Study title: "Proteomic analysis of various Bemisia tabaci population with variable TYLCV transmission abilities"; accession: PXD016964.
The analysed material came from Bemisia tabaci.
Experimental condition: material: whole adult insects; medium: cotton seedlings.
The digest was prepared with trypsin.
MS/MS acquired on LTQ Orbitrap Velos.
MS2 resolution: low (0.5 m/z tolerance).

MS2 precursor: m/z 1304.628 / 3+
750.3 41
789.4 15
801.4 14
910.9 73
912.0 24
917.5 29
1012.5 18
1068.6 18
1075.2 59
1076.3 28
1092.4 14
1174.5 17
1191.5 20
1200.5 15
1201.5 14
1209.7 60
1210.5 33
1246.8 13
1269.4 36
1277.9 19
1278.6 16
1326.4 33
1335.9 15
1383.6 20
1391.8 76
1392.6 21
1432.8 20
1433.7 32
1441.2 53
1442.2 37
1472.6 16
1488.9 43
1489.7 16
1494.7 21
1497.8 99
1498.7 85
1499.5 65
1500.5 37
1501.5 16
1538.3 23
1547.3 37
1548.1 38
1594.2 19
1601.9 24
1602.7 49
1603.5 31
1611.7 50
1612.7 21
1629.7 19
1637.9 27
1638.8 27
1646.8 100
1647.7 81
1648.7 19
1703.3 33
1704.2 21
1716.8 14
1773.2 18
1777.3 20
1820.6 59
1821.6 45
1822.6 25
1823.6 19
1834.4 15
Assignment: ATADFIAQVIVLNHPGQISNGYTPVLDC[Trioxidation]HTAHIAC[Methylthio]K (75%); alternatively none of these (25%)
Observed mass: 3910.862 Da
Interpreted peaks:
1075.2 → y29+++
1611.7 → y29++
1602.7 → y14
1548.1 → y28++
917.5 → b9
1432.8 → y26-H2O++
1777.3 → y32++
1629.7 → b16-H2O
1012.5 → y18++ or b10-H2O
1773.2 → b33++
1174.5 → y10-H2O
1278.6 → y23++
1335.9 → y24++
789.4 → y7
801.4 → b8-NH3 or y22-H2O+++
1716.8 → b32++